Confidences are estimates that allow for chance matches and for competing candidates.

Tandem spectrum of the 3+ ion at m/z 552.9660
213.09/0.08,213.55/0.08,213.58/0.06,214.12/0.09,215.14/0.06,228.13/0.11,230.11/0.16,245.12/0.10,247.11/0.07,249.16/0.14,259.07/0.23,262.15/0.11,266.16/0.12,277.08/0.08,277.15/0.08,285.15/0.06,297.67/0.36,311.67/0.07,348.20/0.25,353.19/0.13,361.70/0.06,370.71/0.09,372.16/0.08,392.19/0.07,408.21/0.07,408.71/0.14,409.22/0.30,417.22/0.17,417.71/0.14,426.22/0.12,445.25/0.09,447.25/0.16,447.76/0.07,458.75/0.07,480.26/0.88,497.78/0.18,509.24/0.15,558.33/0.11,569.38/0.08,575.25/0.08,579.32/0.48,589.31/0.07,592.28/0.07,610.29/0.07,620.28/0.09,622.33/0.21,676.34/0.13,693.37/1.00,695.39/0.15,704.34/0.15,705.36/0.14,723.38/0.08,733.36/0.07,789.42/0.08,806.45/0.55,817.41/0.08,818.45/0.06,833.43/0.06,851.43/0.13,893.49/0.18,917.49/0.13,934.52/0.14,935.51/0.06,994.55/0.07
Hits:
* HKDGALTQLNVAFSR (99%)
Modifications: none
Molecular formula: C72H117N23O22
Error: +1.1 ppm
Intensity explained: 59%
Protein: NADPH--cytochrome P450 reductase (Por, P00388)
Protein positions: 583-597
Taxon: Rattus norvegicus
Neutral mass: 1655.876 Da
Order not shown by the fragments: H1-K2, D3-A5, S14-R15
Peaks accounted for: {"int. NV": 214.12, "int. LT": 215.14, "y2-NH3": 245.12, "y2": 262.15, "b2": 266.16, "b6++": 311.67, "a3": 353.19, "y3-NH3": 392.19, "y3": 409.22, "b8-H2O++": 417.22, "b8-NH3++": 417.71, "b8++": 426.22, "y8-H2O++": 458.75, "y4": 480.26, "b5": 509.24, "y5": 579.32, "b11++": 589.31, "b6": 622.33, "y6-NH3": 676.34, "y6": 693.37, "b7-H2O": 705.36, "b7": 723.38, "y7-NH3": 789.42, "y7": 806.45, "b8-H2O": 833.43, "b8": 851.43, "y8-NH3": 917.49, "y8": 934.52}

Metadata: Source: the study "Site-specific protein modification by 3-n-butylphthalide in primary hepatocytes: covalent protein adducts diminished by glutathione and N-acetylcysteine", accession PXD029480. Biological source: Rattus norvegicus. The proteins had been digested by trypsin. Note that the instrument was Q Exactive HF-X.